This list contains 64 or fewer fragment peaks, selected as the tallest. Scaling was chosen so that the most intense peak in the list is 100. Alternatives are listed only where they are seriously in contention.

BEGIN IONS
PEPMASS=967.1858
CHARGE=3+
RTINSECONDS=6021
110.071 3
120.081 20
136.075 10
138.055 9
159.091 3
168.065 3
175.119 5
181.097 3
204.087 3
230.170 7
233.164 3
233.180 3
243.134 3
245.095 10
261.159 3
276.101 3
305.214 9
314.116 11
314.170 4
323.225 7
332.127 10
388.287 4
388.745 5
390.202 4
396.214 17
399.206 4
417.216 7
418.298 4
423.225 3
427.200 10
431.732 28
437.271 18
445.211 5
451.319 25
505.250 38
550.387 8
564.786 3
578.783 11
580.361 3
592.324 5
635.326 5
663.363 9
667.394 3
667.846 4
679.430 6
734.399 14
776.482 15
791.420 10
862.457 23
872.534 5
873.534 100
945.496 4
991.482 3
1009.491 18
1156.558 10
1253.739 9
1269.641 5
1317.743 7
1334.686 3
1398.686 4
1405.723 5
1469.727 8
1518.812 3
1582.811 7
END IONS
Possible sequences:
1. [TMTpro]-GTEAAGAM[Oxidation]FLEAIPM[Oxidation]SIPPEVK[TMTpro] | 99%
Elemental formula: C117[13C]14H213N25[15N]4O39S2
Calculated mass: 2898.5368 Da
Explained intensity: 67%
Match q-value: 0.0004
From protein: Alpha-1-antitrypsin (SERPINA1, P01009)
Residues: 368-389
Observed mass: 2898.536 Da
Order taken from the database: G1-E3, P14-I17
Peak identities: 120.081 immonium F, 233.164 int(FL-CO), 243.134 int(LE), 245.095 int(PM[Oxidation]), 261.159 int(FL), 276.101 int(GAM[Oxidation]), 305.214 intact tag, 314.116 int(PM[Oxidation]S-H2O), 314.170 int(LEA), 332.127 int(PM[Oxidation]S), 388.745 y4 2+, 390.202 int(FLE), 423.225 int(PPEV), 437.271 y5 2+, 445.211 int(IPM[Oxidation]S), 451.319 y1, 550.387 y2, 592.324 b3, 663.363 b4, 679.430 y3, 734.399 b5, 776.482 y4, 791.420 b6, 862.457 b7, 873.534 y5, 945.496 b8-CH4SO, 991.482 b8-H2O, 1009.491 b8, 1156.558 b9, 1253.739 y9-CH4SO, 1269.641 b10, 1317.743 y9, 1334.686 b11-CH4SO, 1398.686 b11, 1405.723 b12-CH4SO, 1469.727 b12, 1518.812 b13-CH4SO, 1582.811 b13

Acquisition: This sample is of Homo sapiens origin. Proteins were subjected to digestion with trypsin. Mass spectrometer: Orbitrap Exploris 480. Fragmentation method: HCD.